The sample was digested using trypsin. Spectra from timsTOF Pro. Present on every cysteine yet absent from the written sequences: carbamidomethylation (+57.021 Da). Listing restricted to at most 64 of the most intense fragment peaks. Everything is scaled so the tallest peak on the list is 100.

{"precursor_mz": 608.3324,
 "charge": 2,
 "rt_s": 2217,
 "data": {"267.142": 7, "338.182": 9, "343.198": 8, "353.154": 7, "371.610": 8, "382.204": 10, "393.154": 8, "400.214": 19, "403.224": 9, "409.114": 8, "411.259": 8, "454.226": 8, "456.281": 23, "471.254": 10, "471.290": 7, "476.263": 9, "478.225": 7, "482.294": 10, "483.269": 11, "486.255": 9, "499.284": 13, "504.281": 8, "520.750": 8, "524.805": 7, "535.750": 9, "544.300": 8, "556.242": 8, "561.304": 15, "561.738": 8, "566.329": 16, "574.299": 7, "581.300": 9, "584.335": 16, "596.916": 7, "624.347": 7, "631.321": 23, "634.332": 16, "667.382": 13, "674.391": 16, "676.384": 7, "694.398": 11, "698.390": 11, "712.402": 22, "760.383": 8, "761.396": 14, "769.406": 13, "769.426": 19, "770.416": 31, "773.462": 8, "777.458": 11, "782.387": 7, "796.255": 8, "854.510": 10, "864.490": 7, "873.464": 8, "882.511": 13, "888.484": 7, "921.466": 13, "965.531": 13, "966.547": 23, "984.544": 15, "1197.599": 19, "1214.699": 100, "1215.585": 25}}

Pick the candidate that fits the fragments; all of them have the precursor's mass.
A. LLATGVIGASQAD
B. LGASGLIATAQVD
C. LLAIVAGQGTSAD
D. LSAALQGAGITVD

Answer: D (LSAALQGAGITVD). Count the b and y ions that match: 2 for A, 1 for B, 1 for C and 8 for D.

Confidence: 0.99
Identified fragments: 343.198 b4 | 456.281 b5 | 486.255 y5-H2O | 566.329 b6-H2O | 584.335 b6 | 624.347 b7-NH3 | 694.398 b8-H2O | 712.402 b8 | 760.383 y8 | 769.426 b9 | 854.510 a10 | 864.490 b10-H2O | 873.464 y9 | 882.511 b10 | 965.531 b11-H2O